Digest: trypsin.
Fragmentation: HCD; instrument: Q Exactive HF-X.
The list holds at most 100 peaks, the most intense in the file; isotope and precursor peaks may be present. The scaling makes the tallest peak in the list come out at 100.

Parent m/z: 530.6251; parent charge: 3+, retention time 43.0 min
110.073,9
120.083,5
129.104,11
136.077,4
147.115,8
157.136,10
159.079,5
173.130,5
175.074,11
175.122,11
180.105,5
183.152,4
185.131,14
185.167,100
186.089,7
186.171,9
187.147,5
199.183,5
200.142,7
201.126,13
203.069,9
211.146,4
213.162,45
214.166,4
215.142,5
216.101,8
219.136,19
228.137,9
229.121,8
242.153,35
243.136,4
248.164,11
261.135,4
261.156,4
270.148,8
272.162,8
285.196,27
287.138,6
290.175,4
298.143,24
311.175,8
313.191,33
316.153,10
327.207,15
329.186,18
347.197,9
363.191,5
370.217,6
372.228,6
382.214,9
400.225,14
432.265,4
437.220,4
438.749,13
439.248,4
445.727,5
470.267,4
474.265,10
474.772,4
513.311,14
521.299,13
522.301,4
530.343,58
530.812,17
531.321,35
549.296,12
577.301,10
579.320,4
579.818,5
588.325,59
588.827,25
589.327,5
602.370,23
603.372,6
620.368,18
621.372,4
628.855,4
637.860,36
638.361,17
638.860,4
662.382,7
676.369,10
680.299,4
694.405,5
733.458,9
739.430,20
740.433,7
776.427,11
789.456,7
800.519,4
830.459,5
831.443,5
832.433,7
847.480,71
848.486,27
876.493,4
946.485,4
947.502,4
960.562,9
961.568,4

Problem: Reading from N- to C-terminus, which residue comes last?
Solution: Arginine (R)

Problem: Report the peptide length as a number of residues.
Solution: Number of residues: 15.

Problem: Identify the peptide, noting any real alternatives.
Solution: DSLVN(deam)LAHHGASVIR - 98%

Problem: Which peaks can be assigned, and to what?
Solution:
110.073 imm H
175.074 a2
175.122 y1
203.069 b2
216.101 int GAS
298.143 b3-H2O
316.153 b3
370.217 y7(2+)
437.220 int N(deam)LAH
438.749 y8(2+)
439.248 y8(2+) 13C
474.265 y9(2+)
579.320 y11-H2O(2+)
579.818 y11-H2O(2+) 13C
588.325 y11(2+)
588.827 y11(2+) 13C
589.327 y11(2+) 13C2
602.370 y6
603.372 y6 13C
628.855 y12-H2O(2+)
637.860 y12(2+)
638.361 y12(2+) 13C
638.860 y12(2+) 13C2
694.405 y13(2+)
739.430 y7
740.433 y7 13C
876.493 y8

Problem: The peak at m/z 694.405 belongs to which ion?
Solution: m/z 694.405 is labelled y13(2+), which refers to the last 13 residues (LVNLAHHGASVIR), charge 2+.

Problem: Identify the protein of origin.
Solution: Sucrose phosphorylase (gtfA, A0AB35FY39, Leuconostoc gelidum), residues 178 to 192 (other genes whose proteins hold it: 2).